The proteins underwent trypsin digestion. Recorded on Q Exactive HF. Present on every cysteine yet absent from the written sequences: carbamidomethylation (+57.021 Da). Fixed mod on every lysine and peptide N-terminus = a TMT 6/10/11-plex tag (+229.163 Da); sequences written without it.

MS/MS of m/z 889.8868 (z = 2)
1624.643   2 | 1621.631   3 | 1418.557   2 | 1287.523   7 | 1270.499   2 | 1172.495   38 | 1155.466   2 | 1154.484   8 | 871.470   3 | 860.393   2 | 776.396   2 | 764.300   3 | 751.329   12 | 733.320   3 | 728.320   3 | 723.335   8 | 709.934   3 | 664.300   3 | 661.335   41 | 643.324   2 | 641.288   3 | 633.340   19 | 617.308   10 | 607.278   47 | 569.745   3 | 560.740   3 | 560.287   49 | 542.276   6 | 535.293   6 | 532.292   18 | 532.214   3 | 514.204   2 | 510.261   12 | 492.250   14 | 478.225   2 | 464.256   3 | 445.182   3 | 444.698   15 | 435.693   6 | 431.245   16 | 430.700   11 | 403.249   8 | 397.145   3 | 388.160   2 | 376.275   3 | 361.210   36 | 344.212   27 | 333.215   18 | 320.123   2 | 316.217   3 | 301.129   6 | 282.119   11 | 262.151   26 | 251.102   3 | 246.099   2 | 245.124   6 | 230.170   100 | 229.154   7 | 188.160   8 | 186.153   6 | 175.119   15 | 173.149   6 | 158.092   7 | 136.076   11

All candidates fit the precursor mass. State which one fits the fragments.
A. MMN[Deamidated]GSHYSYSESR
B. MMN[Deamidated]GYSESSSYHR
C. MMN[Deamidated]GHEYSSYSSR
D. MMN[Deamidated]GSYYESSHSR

The answer is A. The b and y ions that match come to 15 for A, 8 for B, 9 for C and 10 for D.

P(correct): 0.99
Annotated peaks:
immonium Y: 136.08
y1-NH3: 158.09
y1: 175.12
intact tag: 230.17
y2-NH3: 245.12
internal YS: 251.10
y2: 262.15
internal GSH: 282.12
internal HY: 301.13
a1: 333.22
b1: 361.21
internal SHY: 388.16
internal N[Deamidated]GSH: 397.15
b6-H2O 2+: 435.69
b6 2+: 444.70
internal GSHY: 445.18
a2: 464.26
y4: 478.23
b2: 492.25
b8-H2O 2+: 560.74
b8 2+: 569.75
b3: 607.28
y5: 641.29
b4: 664.30
a5: 723.34
y6: 728.32
b5-H2O: 733.32
b5: 751.33
y10-H2O: 1154.48
y10-NH3: 1155.47
y10: 1172.50
y11-NH3: 1270.50
y11: 1287.52
y12: 1418.56